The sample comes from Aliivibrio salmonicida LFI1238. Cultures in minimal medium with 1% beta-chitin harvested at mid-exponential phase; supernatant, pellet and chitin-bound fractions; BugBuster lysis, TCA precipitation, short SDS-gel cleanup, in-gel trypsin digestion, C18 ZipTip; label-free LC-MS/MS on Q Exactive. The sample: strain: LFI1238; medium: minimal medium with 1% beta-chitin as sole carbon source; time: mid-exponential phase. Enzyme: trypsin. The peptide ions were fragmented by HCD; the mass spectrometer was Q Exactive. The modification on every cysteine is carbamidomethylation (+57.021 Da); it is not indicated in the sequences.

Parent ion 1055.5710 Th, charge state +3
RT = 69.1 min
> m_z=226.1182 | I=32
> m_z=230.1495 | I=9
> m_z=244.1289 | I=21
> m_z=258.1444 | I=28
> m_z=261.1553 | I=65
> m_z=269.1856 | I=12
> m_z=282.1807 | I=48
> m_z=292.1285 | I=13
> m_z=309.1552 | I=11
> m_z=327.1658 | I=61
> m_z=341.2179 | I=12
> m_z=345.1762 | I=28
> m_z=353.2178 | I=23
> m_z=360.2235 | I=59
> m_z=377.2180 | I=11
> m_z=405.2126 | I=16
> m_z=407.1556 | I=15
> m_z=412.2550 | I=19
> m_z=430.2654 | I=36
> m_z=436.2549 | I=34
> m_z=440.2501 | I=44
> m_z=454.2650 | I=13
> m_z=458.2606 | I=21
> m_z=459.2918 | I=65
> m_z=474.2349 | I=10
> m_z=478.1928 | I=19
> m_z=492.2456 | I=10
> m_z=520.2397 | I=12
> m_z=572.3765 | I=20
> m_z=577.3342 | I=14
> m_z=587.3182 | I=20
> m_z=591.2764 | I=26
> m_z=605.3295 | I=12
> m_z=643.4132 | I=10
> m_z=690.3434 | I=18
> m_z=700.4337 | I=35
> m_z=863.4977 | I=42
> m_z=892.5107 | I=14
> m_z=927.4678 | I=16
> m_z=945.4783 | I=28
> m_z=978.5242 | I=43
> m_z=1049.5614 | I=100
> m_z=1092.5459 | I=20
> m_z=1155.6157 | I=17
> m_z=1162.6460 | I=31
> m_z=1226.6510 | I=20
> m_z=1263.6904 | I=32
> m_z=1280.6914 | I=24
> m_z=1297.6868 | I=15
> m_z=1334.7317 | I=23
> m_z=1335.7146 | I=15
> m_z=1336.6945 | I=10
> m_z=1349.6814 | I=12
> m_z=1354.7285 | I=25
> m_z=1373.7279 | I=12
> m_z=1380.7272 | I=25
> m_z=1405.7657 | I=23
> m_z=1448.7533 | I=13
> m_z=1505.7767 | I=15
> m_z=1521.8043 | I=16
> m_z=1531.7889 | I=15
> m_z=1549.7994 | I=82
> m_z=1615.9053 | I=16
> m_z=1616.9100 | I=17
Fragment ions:
261.16 → y2 +NK
360.22 → y3 +V
459.29 → y4 +V
230.15 → y4^2
572.38 → y5 +I
643.41 → y6 +A
700.43 → y7 +G
863.50 → y8 +Y
978.52 → y9 +D
1049.56 → y10 +A
1162.65 → y11 +I
1263.69 → y12 +T
1334.73 → y13 +A
1405.77 → y14 +A
1615.91 → y16 +PI
1280.69 → y24^2
345.18 → b4
458.26 → b5 +I
605.33 → b6 +F
1448.75 → b13
1549.80 → b14 +T
244.13 → y2-17
327.17 → b4-18
440.25 → b5-18
587.32 → b6-18
1531.79 → b14-18
430.27 → a5
577.33 → a6
1521.80 → a14
226.12 → internal PQ
258.14 → internal LSG
282.18 → internal PIA
292.13 → internal YGA
341.22 → internal GAIV
353.22 → internal PIAA
405.21 → internal SGIF
407.16 → internal ADYG
454.27 → internal PIAAT
1616.91 → y16 iso1
Best candidate: SLSGIFPQSFRDLTPIAATIADYGAIVVNK [high]
Chemical formula: C145H230N36O43
Precursor error: -0.2 ppm
Protein's organism: Aliivibrio salmonicida
Order not shown by the fragments: S1-G4, P7-L13, P15-I16, N29-K30